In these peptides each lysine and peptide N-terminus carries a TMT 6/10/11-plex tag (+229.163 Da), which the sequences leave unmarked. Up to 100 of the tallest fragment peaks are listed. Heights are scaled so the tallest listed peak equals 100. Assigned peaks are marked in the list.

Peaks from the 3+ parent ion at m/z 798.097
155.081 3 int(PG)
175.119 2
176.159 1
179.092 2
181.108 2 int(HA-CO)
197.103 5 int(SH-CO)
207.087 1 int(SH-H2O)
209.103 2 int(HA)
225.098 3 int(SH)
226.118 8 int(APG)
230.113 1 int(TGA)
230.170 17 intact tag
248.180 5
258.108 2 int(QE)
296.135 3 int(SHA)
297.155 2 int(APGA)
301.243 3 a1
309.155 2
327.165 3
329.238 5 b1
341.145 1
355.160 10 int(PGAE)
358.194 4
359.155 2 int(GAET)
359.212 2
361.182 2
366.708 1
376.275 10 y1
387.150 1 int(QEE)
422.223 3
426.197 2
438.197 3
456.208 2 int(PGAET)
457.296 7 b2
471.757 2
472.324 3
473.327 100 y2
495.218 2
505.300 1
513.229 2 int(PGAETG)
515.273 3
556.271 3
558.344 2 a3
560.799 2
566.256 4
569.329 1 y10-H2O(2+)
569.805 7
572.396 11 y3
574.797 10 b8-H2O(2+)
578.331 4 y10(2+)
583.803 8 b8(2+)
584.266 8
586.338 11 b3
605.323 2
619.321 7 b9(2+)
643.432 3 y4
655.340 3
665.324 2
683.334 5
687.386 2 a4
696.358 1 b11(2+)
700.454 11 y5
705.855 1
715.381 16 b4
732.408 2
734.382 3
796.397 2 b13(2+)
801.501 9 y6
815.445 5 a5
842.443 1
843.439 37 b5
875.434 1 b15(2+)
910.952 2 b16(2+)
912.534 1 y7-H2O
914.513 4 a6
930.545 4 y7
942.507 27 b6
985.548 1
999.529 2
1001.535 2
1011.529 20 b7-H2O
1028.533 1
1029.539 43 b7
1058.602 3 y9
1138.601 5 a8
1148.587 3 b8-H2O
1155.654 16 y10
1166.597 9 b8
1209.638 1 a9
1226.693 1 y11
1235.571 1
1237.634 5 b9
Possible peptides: {"VQEEQVSHAPGAETGAVPK": "firm, 99%"}
Modified residues: only the fixed ones | Formula: C98[13C]8H172N26[15N]2O34 | Monoisotopic mass: 2391.2800 Da | Matched intensity: 83% | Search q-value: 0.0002 | Residues the ladder does not order: none

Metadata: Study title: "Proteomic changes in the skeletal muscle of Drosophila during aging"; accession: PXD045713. The sample is from Drosophila melanogaster. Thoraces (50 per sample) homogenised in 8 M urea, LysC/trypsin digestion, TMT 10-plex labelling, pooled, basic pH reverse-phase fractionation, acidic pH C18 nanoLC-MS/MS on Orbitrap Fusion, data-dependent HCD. Sample conditions: run type: fraction series; strain: w1118; material: thorax (skeletal muscle), male; mixed conditions: age 1 week and 8 weeks; fraction: 2. Protease for the digest: trypsin. Mass spectrometer Orbitrap Fusion, fragmentation HCD.